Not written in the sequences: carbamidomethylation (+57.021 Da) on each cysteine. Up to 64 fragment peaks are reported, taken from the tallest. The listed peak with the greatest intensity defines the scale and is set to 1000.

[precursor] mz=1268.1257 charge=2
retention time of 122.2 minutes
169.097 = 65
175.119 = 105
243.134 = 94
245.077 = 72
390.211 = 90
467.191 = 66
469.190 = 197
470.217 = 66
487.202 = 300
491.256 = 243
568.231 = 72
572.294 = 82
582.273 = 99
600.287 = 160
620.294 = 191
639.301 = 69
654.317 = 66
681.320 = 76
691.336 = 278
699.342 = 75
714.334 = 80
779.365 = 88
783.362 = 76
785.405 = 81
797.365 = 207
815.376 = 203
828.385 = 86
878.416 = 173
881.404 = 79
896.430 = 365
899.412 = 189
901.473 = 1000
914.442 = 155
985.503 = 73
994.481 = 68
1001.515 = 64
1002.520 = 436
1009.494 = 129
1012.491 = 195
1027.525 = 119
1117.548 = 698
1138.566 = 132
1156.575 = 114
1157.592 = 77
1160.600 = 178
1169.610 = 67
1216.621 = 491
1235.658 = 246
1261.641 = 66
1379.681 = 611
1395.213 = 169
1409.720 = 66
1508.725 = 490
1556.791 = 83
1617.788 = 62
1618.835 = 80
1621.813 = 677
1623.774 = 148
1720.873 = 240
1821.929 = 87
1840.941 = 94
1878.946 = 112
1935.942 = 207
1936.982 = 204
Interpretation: EIEDLGGTVLEYVDTPIAETSQR (prob. 0.99)
Modifications: none
Formula: C109H175N27O42
Theoretical neutral mass: 2534.2388 Da
Error: -0.8 ppm
Share of listed intensity explained: 72%
Order not shown by the fragments: E1-I2, E3-D4, P16-I17, S21-Q22
Fragment matches: 175.119: y1, 243.134: b2, 245.077: int ED, 390.211: y3, 469.190: b4-H2O, 487.202: b4, 491.256: y4, 572.294: a5, 582.273: b5-H2O, 600.287: b5, 620.294: y5, 639.301: b6-H2O, 691.336: y6, 714.334: b7, 797.365: b8-H2O, 815.376: b8, 896.430: b9-H2O, 901.473: y8, 914.442: b9, 985.503: y9-NH3, 1002.520: y9, 1027.525: b10, 1117.548: y10, 1138.566: b11-H2O, 1156.575: b11, 1216.621: y11, 1379.681: y12, 1508.725: y13, 1621.813: y14, 1720.873: y15, 1821.929: y16, 1878.946: y17, 1935.942: y18

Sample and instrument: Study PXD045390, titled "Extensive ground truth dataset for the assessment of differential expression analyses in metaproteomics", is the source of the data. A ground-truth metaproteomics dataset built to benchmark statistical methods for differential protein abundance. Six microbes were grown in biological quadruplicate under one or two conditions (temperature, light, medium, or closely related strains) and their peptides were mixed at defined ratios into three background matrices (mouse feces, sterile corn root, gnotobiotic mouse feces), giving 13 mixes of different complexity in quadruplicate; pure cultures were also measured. FASP (pure cultures, matrix 1) or S-Trap (matrices 2, 3) lysis and tryptic digestion, C18 desalting; peptides mixed at defined ratios; 1 µg on 75 cm C18 nanoLC, 140 min gradient, Orbitrap Exploris 480 DDA top15. Protein cleavage by trypsin. Precursors were fragmented using HCD; instrument: Orbitrap Exploris 480.